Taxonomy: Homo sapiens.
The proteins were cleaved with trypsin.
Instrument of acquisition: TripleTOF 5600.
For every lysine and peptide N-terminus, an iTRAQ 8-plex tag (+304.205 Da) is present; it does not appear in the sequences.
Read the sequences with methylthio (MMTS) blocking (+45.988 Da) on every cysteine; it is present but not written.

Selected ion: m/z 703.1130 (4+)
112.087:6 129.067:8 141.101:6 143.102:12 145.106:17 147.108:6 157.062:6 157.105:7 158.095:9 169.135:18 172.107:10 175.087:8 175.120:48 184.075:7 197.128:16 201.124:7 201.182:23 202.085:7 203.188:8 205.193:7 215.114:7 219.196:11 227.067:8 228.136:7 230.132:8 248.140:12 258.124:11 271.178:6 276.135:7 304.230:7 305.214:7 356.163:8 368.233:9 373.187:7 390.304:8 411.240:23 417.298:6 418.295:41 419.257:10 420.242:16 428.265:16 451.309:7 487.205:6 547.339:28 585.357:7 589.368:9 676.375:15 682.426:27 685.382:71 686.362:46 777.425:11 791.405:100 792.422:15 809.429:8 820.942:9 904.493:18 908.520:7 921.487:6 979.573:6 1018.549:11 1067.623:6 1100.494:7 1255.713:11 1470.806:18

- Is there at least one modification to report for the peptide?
  Yes. The peptide carries the following: oxidation on M9.

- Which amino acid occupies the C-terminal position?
  Arginine, symbol R.

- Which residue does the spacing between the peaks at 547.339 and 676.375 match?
  A gap of 129.036 fits glutamate (E), residue mass 129.043.

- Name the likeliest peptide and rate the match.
  LEEDINSSM(ox)TNSTAASRPPVTLR, 99%

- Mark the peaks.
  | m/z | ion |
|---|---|
| 112.087 | immonium R-NH3 |
| 158.095 | y1-NH3 |
| 169.135 | internal PV-CO |
| 175.120 | y1 |
| 197.128 | internal PV |
| 201.124 | internal VT |
| 228.136 | internal IN |
| 271.178 | y2-NH3 |
| 305.214 | whole tag |
| 390.304 | a1 |
| 418.295 | b1 |
| 487.205 | internal EEDI |
| 547.339 | b2 |
| 676.375 | b3 |
| 682.426 | y6 |
| 685.382 | y13^2+ |
| 777.425 | y15-CH4SO^2+ |
| 791.405 | b4 |
| 809.429 | y15^2+ |
| 904.493 | b5 |
| 908.520 | y8-NH3 |
| 979.573 | y9-NH3 |
| 1018.549 | b6 |
| 1067.623 | y10 |
| 1255.713 | y12 |
| 1470.806 | y14 |

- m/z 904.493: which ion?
  m/z 904.493 represents b5, namely the first 5 residues (LEEDI), charge 1+.

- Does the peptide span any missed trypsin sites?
  Zero.

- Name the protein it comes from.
  Poly(rC)-binding protein 1 (PCBP1, Q15365), residues 79 to 101.